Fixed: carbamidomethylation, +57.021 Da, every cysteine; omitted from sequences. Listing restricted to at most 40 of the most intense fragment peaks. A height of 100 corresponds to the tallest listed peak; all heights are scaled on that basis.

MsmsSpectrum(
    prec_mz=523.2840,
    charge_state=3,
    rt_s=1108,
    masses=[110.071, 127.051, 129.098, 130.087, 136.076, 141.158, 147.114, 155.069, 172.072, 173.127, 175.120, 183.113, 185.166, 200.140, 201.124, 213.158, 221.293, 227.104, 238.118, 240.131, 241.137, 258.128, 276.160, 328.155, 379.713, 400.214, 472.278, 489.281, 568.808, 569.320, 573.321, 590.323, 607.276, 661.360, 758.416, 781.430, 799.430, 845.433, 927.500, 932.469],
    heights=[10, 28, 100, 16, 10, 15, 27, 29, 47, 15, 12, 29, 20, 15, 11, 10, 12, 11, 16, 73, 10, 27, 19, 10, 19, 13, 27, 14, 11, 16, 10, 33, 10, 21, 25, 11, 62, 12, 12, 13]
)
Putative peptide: GNIEQVKPETPVEK
ID confidence: 99%
Also possible: nothing close
Modifications: none | Chemical formula: C68H114N18O24 | Monoisotopic mass: 1566.8253 Da | Explained intensity: 29% | Bond coverage: 7 of 13 | From protein: Immunoglobulin A1 protease (iga, Q97QP7) | Species: Streptococcus pneumoniae
Fragment matches: 147.114 = y(1)+, 276.160 = y(2)+, 472.278 = y(4)+, 573.321 = y(5)+, 799.430 = y(7)+, 400.214 = y(7)++, 927.500 = y(8)+, 172.072 = b(2)+, 130.087 = y(1)-NH3+, 568.808 = y(10)-H2O++, 569.320 = y(10)-NH3++

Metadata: The study covers Streptococcus pneumoniae TIGR4 and Streptococcus pneumoniae D39. Experimental condition: strain: TIGR4; genotype: wild type; material: cell lysate; extract: size-exclusion fractions 4-5, >10 kDa, SDS-PAGE band. Enzyme: trypsin. Spectrometer: Q Exactive HF.